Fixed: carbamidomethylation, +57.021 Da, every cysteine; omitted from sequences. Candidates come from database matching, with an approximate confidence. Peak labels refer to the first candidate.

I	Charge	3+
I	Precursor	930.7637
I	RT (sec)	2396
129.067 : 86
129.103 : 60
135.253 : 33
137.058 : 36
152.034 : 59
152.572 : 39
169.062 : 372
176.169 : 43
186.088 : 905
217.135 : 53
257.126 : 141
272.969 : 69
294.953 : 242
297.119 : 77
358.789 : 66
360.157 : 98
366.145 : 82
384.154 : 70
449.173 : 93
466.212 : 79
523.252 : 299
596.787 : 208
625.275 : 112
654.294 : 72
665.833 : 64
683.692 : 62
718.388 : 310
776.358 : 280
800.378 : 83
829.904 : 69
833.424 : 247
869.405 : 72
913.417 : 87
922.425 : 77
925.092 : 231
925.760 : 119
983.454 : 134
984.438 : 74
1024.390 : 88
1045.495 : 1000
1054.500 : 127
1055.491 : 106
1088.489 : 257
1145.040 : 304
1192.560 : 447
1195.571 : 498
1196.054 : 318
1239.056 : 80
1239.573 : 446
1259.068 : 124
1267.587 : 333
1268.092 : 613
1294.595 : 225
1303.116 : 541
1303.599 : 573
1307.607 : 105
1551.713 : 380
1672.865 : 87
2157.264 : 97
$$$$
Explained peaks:
y9	1045.495
b2	186.088
y23++ M+1	1268.092
y24++	1303.116
y21++	1195.571
y10	1192.560
b13	1239.573
y13	1551.713
b2-NH3	169.062
y23++	1267.587
y6	718.388
y20++	1145.040
y9++	523.252
y13++	776.358
y19++	1088.489
y7	833.424
parent-NH3+++	925.092
y24-NH3++	1294.595
y10++	596.787
b3	257.126
y23-NH3++	1259.068
y11	1307.607
int PFD	360.157
b18-NH3++	913.417
int AG	129.067
y22++	1239.056
y8-NH3++	466.212
b4-NH3	297.119
y11++	654.294
b5-NH3	384.154
y1-H2O	129.103
Putative peptide: GQAGSTISNSHAQPFDFPDDNQNSKK
Confidence in the match: fairly high
Modified residues: none
Explained intensity: 74%
Neutral mass: 2789.269 Da

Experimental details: The sample analysed here came from Homo sapiens. Fragmentation: HCD.